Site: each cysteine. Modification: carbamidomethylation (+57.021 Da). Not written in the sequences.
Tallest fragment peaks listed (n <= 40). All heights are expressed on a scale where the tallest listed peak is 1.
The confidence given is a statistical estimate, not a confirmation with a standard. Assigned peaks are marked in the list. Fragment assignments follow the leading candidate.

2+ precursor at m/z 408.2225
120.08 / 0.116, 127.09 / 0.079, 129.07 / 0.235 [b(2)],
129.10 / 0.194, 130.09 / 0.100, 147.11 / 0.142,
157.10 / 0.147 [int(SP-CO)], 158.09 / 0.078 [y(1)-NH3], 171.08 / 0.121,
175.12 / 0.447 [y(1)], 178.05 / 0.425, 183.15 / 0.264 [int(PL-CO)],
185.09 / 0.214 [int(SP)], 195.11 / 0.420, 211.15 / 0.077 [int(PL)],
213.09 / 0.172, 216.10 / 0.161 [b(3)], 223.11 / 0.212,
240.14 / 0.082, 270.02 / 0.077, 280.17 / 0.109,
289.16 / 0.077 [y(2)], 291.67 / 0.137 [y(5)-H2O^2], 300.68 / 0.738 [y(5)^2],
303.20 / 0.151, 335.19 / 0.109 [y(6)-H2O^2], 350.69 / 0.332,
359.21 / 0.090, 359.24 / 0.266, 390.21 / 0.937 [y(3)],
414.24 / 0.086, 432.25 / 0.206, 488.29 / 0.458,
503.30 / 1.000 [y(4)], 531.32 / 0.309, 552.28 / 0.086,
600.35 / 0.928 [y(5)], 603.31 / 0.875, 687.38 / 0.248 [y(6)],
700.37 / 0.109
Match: GASPLTNR
How sure: confident
Molecular formula: C33H58N12O12 | Calculated monoisotopic mass: 814.4297 Da | Precursor mass error: +0.9 ppm | Cleavages seen: 6 of 7 | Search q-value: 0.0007 | Measured neutral mass: 814.430 Da
Probably co-isolated: GGPDEAIR [z=2] - y(3) 359.24, y(4) 488.29, y(5) 603.31, y(6) 700.37

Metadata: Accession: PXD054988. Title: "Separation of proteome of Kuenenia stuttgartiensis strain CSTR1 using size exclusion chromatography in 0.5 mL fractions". The sample is from Candidatus Kuenenia stuttgartensis. Conditions of this sample: run type: fraction series; strain: CSTR1; material: cell extract; extract: size exclusion fraction F18 (0.5 mL); fraction: F18. Proteins were digested with trypsin. MS/MS on Orbitrap Fusion, fragmentation by HCD.